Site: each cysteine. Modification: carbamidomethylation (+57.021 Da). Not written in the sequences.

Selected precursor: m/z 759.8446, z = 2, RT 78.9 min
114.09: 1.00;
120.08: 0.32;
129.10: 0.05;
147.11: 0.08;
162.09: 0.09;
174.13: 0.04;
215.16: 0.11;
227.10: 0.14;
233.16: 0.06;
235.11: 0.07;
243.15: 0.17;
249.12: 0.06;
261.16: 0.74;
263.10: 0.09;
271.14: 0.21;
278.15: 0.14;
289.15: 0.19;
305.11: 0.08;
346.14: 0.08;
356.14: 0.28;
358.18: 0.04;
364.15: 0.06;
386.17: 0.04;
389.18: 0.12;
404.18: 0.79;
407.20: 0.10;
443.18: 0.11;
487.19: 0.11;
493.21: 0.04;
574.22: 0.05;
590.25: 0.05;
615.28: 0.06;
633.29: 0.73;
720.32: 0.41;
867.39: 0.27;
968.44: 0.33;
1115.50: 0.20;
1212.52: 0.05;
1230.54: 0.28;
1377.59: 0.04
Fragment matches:
147.11  y1
278.15  y2
407.20  y3
633.29  y5
720.32  y6
867.39  y7
968.44  y8
1115.50  y9
1230.54  y10
1377.59  y11
289.15  b2
404.18  b3
129.10  y1-H2O
389.18  y3-H2O
615.28  y5-H2O
1212.52  y10-H2O
271.14  b2-H2O
386.17  b3-H2O
114.09  a1
261.16  a2
227.10  internal PE
235.11  internal FS
249.12  internal FT
263.10  internal FD
346.14  internal DFT-H2O
356.14  internal PEE
364.15  internal DFT
443.18  internal SPEE
487.19  internal PEEM
120.08  imm(F)
Top hit: (ac)-VFDFTFSPEEMK
Match confidence: 80%

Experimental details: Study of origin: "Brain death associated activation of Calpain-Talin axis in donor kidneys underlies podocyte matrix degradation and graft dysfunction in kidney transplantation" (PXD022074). Sample origin: Homo sapiens. Proteins were subjected to digestion with trypsin. The instrument was Q Exactive HF.